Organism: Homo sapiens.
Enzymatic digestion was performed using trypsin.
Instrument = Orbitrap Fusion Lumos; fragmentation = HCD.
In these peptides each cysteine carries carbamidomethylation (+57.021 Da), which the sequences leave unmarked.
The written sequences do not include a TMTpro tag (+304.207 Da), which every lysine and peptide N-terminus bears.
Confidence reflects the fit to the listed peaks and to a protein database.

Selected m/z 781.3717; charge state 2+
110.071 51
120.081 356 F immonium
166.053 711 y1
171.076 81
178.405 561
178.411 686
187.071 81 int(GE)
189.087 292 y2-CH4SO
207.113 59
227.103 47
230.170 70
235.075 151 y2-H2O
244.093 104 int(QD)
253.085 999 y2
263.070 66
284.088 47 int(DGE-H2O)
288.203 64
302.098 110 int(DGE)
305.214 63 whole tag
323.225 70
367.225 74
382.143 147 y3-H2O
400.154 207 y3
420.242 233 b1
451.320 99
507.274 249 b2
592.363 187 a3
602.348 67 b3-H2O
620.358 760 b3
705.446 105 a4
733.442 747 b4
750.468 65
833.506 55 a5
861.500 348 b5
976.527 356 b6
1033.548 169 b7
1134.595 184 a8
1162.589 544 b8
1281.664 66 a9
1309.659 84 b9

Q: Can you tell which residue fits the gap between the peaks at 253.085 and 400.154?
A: Gap: 147.069 | Match: phenylalanine (F) | Residue mass: 147.068

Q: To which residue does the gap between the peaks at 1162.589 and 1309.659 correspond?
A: With a residue mass of 147.068, phenylalanine (F) matches the gap of 147.070.

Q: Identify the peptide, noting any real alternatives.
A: DSLLQDGEFSM(+15.99)
Confidence in the match: 99%
Lower-ranked matches: none in contention

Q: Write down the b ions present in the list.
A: b1, b2, b3, b4, b5, b6, b7, b8 and b9.

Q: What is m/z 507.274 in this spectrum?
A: mz=507.274; ion=b2; description=the first 2 residues (DS), charge 1+

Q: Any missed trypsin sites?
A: No, none.

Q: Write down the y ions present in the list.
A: y1, y2 and y3.